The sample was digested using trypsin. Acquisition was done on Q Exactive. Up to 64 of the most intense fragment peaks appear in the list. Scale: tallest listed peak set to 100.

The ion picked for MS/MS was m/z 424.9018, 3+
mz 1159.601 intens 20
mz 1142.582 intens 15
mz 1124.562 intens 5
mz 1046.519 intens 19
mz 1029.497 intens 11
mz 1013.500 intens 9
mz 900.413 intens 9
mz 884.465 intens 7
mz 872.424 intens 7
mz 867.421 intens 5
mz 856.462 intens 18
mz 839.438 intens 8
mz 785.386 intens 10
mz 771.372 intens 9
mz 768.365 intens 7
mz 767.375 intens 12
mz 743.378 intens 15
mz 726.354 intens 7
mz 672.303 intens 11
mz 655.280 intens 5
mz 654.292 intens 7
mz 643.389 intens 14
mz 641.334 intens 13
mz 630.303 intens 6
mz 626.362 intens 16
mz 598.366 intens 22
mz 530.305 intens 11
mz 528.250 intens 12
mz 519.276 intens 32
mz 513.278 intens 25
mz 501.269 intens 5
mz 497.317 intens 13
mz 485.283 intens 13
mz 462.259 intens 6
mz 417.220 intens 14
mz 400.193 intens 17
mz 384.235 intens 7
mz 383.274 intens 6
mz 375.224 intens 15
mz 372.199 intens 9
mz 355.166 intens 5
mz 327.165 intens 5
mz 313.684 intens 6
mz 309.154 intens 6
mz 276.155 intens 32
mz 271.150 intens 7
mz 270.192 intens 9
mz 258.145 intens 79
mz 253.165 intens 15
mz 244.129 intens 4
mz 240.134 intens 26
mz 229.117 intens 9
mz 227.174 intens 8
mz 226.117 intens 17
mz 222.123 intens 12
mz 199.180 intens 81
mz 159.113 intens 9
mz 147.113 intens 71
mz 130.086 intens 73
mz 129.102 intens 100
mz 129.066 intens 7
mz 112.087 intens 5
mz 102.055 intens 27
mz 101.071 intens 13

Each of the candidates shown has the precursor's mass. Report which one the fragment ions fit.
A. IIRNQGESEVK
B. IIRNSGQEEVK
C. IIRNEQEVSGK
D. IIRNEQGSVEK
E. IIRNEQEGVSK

Answer: D
b and y ion matches: 8 for A, 7 for B, 9 for C, 12 for D and 9 for E.

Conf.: near certain, 99%
Assignments: 129.102 -> y1-H2O, 199.180 -> a2, 258.145 -> y2-H2O, 130.086 -> y1-NH3, 147.113 -> y1, 276.155 -> y2, 519.276 -> y5, 102.055 -> imm(E), 513.278 -> internal IRNE, 598.366 -> a5, 1159.601 -> y10, 1046.519 -> y9, 400.193 -> internal RNE, 226.117 -> internal GSV-H2O, 626.362 -> b5, 1142.582 -> y10-NH3, 375.224 -> y3, 101.071 -> imm(Q), 497.317 -> b4, 528.250 -> internal RNEQ, 1029.497 -> y9-NH3, 270.192 -> internal IR, 229.117 -> internal VE, 227.174 -> b2, 271.150 -> internal RN, 384.235 -> internal IRN, 383.274 -> b3, 630.303 -> y6-NH3, 462.259 -> y4, 313.684 -> b5²⁺, 501.269 -> y5-H2O, 112.087 -> imm(R-NH3), 244.129 -> internal GSV